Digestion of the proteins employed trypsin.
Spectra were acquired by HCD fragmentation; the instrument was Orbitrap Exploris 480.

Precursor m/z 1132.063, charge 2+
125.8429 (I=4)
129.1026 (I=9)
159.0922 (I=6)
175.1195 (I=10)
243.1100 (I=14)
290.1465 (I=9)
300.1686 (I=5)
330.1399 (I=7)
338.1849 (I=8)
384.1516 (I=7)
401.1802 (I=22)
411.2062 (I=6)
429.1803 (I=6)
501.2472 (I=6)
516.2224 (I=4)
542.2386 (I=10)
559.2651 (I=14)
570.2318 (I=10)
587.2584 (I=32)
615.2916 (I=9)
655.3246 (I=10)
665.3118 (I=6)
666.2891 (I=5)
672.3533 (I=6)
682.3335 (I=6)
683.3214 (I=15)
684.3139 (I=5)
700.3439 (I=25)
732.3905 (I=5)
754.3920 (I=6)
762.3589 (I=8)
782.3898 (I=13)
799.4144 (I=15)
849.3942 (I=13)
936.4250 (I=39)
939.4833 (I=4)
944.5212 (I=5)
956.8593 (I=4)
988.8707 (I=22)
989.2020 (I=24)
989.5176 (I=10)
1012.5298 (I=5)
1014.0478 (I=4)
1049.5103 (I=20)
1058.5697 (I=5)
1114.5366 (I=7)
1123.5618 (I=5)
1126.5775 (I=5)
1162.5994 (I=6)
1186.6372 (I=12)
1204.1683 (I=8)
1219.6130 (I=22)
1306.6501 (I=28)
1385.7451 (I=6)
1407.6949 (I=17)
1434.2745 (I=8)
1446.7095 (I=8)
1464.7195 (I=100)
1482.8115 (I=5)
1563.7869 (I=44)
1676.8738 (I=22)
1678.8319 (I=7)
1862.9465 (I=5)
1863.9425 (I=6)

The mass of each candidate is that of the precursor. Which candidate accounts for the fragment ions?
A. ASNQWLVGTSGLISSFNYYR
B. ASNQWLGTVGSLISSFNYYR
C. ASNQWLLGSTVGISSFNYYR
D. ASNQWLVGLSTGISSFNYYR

(A)
Number of matched b and y ions: 21 for A, 17 for B, 16 for C and 18 for D.

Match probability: 99%
Annotation: {"175.1195": "y1", "338.1849": "y2", "501.2472": "y3", "615.2916": "y4", "762.3589": "y5", "849.3942": "y6", "936.4250": "y7", "1049.5103": "y8", "1162.5994": "y9", "1219.6130": "y10", "1306.6501": "y11", "1407.6949": "y12", "1464.7195": "y13", "1563.7869": "y14", "782.3898": "y14++", "1676.8738": "y15", "1862.9465": "y16", "401.1802": "b4", "587.2584": "b5", "700.3439": "b6", "799.4144": "b7", "1446.7095": "y13-H2O", "384.1516": "b4-NH3", "570.2318": "b5-NH3", "682.3335": "b6-H2O", "683.3214": "b6-NH3", "559.2651": "a5", "672.3533": "a6", "1123.5618": "precursor-NH3++", "243.1100": "internal NQ", "330.1399": "internal SNQ", "516.2224": "internal SNQW", "159.0922": "imm. W", "1863.9425": "y16 isotope"}